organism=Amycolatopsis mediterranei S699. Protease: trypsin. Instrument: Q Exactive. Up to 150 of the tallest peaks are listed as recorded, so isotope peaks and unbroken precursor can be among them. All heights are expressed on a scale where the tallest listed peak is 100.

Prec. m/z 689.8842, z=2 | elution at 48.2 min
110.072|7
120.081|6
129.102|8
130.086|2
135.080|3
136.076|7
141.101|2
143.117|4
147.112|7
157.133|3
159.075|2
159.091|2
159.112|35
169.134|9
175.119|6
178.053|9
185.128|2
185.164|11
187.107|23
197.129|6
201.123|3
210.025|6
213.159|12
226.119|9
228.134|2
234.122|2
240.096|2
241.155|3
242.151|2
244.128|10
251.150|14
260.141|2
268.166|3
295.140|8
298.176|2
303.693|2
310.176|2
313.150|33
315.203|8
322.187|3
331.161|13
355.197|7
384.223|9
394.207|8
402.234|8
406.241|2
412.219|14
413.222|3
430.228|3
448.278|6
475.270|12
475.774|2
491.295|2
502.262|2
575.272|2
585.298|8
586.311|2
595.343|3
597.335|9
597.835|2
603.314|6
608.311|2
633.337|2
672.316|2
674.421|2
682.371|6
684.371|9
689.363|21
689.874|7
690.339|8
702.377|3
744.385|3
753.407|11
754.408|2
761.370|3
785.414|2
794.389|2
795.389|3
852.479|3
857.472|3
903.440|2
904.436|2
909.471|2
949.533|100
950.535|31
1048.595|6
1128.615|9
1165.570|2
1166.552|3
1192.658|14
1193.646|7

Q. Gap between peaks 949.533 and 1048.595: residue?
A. gap=99.062; residue=valine (V); residue mass=99.068

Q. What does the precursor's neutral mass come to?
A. From (m/z − 1.00728) × 2 we get 1377.754 Da.

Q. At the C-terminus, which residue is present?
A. K (lysine).

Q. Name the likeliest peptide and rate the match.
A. SVGSVPVASFTVTK, probability 99%

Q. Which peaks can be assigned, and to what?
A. 120.08 = immonium F, 129.10 = y1-H2O, 130.09 = y1-NH3, 147.11 = y1, 159.08 = internal-AS, 159.11 = a2, 169.13 = internal-VP-CO, 187.11 = b2, 197.13 = internal-VP, 201.12 = internal-TV, 226.12 = b3-H2O, 244.13 = b3, 268.17 = internal-PVA, 313.15 = b4-H2O, 331.16 = b4, 355.20 = internal-PVAS, 402.23 = a5, 412.22 = b5-H2O, 413.22 = b5-H2O 13C, 430.23 = b5, 448.28 = y4, 475.27 = y9++, 475.77 = y9++ 13C, 502.26 = internal-PVASF, 595.34 = y5, 603.31 = internal-PVASFT, 682.37 = y6, 753.41 = y7, 754.41 = y7 13C, 852.48 = y8, 949.53 = y9, 950.54 = y9 13C, 1048.60 = y10, 1192.66 = y12

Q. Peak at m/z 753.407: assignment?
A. At m/z 753.407: y7, corresponding to the last 7 residues (ASFTVTK), charge 1+.

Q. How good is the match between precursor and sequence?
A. The calculated m/z equals 689.8825; accordingly, the error equals +2.5 ppm.

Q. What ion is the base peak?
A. m/z 949.533 represents y9, namely the last 9 residues (PVASFTVTK), charge 1+.

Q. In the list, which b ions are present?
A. b2, b3, b4 and b5.